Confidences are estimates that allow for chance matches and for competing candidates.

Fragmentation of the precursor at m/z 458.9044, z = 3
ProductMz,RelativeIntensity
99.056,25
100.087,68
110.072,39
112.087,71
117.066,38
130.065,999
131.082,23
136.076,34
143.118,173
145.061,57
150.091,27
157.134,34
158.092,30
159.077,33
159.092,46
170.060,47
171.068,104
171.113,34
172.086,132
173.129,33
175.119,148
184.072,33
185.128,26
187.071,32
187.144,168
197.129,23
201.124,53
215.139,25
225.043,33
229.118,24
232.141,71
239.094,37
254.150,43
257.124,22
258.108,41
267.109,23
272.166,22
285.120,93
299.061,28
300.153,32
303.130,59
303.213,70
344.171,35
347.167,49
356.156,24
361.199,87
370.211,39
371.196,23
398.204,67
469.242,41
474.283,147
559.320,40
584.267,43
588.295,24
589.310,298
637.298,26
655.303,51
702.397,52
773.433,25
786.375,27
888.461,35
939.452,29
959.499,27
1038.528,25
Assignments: {"589.310": "y4", "175.119": "y1", "474.283": "y3", "285.120": "b4-H2O", "361.199": "y2", "112.087": "immonium R-NH3", "398.204": "b5-H2O", "303.130": "b4", "145.061": "b2", "702.397": "y5", "655.303": "b8-H2O", "159.092": "immonium W", "584.267": "b7-H2O", "469.242": "b6-H2O", "258.108": "int(ADA)", "117.066": "a2", "888.461": "y7", "344.171": "y2-NH3", "184.072": "b3-H2O", "300.153": "int(IAD)", "158.092": "y1-NH3", "959.499": "y8", "773.433": "y6", "371.196": "int(IADA)"}
Sequences that fit:
  GSGTIADALDLWR: 99%
Formula: C60H95N17O20 | Precursor mass error: -1.9 ppm | Matched intensity: 36% | Bond coverage: 10 of 12 | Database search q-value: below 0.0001 | Protein match: Acyl-CoA dehydrogenase (FRAAL0378, Q0RTP4) | Position in protein: 228-240 | Protein's organism: Frankia alni | Measured neutral mass: 1373.691 Da

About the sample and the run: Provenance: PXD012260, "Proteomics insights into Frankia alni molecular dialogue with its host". Organism of origin: Frankia alni ACN14a. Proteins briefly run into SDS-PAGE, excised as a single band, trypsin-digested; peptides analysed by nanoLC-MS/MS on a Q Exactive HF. Sample details: strain: ACN14a. The protein sample was treated with trypsin for digestion.